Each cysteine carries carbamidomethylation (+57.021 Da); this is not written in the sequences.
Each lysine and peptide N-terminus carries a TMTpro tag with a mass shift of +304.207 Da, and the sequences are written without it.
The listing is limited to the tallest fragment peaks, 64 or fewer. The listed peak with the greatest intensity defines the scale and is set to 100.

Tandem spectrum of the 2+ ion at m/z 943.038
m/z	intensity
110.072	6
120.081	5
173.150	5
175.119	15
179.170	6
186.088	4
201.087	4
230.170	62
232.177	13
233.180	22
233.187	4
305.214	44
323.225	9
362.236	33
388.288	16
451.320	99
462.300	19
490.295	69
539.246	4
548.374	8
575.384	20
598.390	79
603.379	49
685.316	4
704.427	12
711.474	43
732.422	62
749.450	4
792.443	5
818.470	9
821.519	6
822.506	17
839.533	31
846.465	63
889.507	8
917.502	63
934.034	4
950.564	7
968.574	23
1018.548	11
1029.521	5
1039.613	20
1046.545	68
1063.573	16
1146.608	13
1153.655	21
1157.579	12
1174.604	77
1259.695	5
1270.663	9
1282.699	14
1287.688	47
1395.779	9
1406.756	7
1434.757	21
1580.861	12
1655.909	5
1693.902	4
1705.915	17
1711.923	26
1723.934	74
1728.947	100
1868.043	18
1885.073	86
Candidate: GQLENAEQLFK [99%]
Chemical formula: C72[13C]14H139N17[15N]4O25
Calculated mass: 1884.0602 Da
Share of listed intensity explained: 72%
Backbone bonds with an ion: 10 of 10
Protein: Tetratricopeptide repeat protein 19, mitochondrial (TTC19, Q6DKK2)
Protein's organism: Homo sapiens
Precursor neutral mass: 1884.061 Da
Fragment ions: 451.320 = y(1) | 1885.073 = precursor | 598.390 = y(2) | 1174.604 = b(8) | 490.295 = b(2) | 1046.545 = b(7) | 846.465 = b(5) | 917.502 = b(6) | 732.422 = b(4) | 603.379 = b(3) | 1287.688 = b(9) | 305.214 = whole tag | 711.474 = y(3) | 362.236 = b(1) | 839.533 = y(4) | 968.574 = y(5) | 1153.655 = y(7) | 1434.757 = b(10) | 575.384 = a(3) | 1039.613 = y(6) | 462.300 = a(2) | 822.506 = y(4)-NH3 | 1282.699 = y(8) | 1146.608 = a(8) | 704.427 = a(4) | 1157.579 = b(8)-NH3 | 1018.548 = a(7) | 818.470 = a(5) | 1395.779 = y(9) | 1270.663 = b(9)-NH3 | 889.507 = a(6) | 950.564 = y(5)-H2O | 1406.756 = a(10) | 821.519 = y(4)-H2O | 1029.521 = b(7)-NH3 | 120.081 = imm(F) | 1259.695 = a(9) | 934.034 = precursor-H2O 2+ | 201.087 = int. AE | 186.088 = int. NA

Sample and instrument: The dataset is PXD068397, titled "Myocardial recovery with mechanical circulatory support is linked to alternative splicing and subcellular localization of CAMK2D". The sample derives from Homo sapiens. Digested with trypsin. Mass spectrometer: Q Exactive HF-X. Charge deconvolution was applied to those fragments whose charge was readable.